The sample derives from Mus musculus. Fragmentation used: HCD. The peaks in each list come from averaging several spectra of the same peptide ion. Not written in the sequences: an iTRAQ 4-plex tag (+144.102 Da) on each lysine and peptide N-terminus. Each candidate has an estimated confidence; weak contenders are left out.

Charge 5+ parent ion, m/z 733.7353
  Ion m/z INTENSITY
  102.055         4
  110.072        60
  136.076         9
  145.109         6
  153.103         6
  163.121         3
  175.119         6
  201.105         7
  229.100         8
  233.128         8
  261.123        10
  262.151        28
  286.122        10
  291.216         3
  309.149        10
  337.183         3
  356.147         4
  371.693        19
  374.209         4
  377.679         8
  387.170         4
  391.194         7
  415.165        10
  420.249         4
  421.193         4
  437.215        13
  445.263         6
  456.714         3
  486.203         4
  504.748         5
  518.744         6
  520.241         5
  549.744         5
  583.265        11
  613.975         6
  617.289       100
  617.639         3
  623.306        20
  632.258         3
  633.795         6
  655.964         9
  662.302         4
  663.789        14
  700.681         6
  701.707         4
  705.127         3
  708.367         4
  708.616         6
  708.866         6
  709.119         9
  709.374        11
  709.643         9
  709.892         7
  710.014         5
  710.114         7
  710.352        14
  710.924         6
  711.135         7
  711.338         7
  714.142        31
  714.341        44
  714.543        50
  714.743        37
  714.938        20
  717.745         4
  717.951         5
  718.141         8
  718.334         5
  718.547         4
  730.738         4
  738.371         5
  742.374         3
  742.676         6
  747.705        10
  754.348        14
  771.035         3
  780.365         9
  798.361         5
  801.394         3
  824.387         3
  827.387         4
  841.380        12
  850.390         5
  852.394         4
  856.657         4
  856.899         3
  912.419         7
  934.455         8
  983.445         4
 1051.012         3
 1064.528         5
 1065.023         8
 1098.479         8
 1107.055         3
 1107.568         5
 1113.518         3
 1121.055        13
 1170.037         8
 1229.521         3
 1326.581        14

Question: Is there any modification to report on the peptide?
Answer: Yes. Modification entry: phosphorylation on S6.

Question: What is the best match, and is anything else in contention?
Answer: GSRPMS(+79.97)MYETGSGQKPYLPMGEASHPEESR (high)

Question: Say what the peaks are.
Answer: y5 617.289, immonium H 110.072, precursor-H3PO4^5 M+2 714.543, precursor-H3PO4^5 M+1 714.341, precursor-H3PO4^5 M+3 714.743, precursor-H3PO4^5 714.142, y2 262.151, b6-H3PO4^2 371.693, y6 754.348, y12 1326.581, y12^2 663.789, b7-H3PO4^2 437.215, b18-H3PO4^2 1121.055, y7 841.380, b9-H3PO4^2 583.265, internal PMG 286.122, internal PMGE 415.165, y5^2 309.149, internal PY 261.123, b18^3 780.365, b15^3 655.964, immonium Y 136.076, b15-H3PO4^2 934.455, y10 1098.479, y6^2 377.679, internal PM 229.100, b17-H3PO4^2 M+1 1065.023, b18^2 1170.037, internal PY-CO 233.128, y13-H2O^2 711.338, y8 912.419, y3 391.194, internal PM-CO 201.105, b17^3 742.676, y1 175.119, b8-H3PO4^2 518.744, b3 445.263, whole tag 145.109, b10-H3PO4^2 633.795, y17^3 700.681, y4 520.241, y10^2 549.744, b17-H3PO4^2 1064.528, b14-H3PO4^2 798.361, y15^2 850.390, immonium E 102.055, b7^2 486.203, y7^2 421.193, internal PEE 356.147, b15^2 983.445, internal PYL 374.209, b11-H3PO4^2 662.302, y11 1229.521, y21^3 801.394, b9^2 632.258, b6-H3PO4 742.374, y8^2 456.714, b5^2 337.183

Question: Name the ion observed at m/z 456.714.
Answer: Assignment for m/z 456.714: y8^2, i.e. the last 8 residues (ASHPEESR), charge 2+.

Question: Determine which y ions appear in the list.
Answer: y1, y2, y3, y4, y5, y6, y7, y8, y10, y11, y12, y15, y17 and y21.

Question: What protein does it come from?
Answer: ARF GTPase-activating protein GIT2 (Git2, Q9JLQ2), residues 458 to 487.